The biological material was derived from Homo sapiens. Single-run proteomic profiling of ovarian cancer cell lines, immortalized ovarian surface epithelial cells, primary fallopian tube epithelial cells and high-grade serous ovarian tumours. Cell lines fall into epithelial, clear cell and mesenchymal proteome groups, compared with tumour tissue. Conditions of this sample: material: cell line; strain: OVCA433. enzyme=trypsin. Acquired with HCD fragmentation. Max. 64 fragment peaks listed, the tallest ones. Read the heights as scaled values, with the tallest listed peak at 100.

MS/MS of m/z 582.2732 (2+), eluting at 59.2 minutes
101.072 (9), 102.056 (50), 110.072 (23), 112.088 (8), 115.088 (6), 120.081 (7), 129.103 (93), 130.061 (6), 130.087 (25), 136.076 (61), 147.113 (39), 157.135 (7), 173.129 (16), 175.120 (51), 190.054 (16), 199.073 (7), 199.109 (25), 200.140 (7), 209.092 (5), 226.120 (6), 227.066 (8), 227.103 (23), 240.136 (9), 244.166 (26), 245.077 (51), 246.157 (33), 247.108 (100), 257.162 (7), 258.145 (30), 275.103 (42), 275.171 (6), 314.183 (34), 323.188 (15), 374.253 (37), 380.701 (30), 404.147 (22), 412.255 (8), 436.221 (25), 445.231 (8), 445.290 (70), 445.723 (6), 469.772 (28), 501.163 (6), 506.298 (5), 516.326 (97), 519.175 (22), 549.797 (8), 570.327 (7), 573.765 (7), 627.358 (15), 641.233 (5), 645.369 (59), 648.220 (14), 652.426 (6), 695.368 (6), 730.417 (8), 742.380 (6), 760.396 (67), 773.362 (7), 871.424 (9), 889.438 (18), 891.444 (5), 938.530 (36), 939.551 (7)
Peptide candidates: {"(pyro)-QYEDEAAKAR": "99%"}
PTMs: cyclisation to pyroglutamate on the N-terminus | Precursor error: +5.5 ppm | Intensity explained: 65% | Protein's organism: Homo sapiens | Residues whose order the peaks leave open: Q1-Y2
Peak assignments:
ion	m/z
y1+	175.120
y2+	246.157
y3+	374.253
y4+	445.290
y5+	516.326
y6+	645.369
y6++	323.188
y7+	760.396
y7++	380.701
y8+	889.438
b2+	275.103
b3+	404.147
b4+	519.175
b5+	648.220
y6-H2O+	627.358
y6-H2O++	314.183
y7-H2O+	742.380
y8-H2O+	871.424
y8-H2O++	436.221
b4-H2O+	501.163
a2+	247.108
parent-NH3++	573.765
internal AK	200.140
internal ED-H2O	227.066
internal ED	245.077
imm Q	101.072
imm E	102.056
imm R-NH3	112.088
imm Y	136.076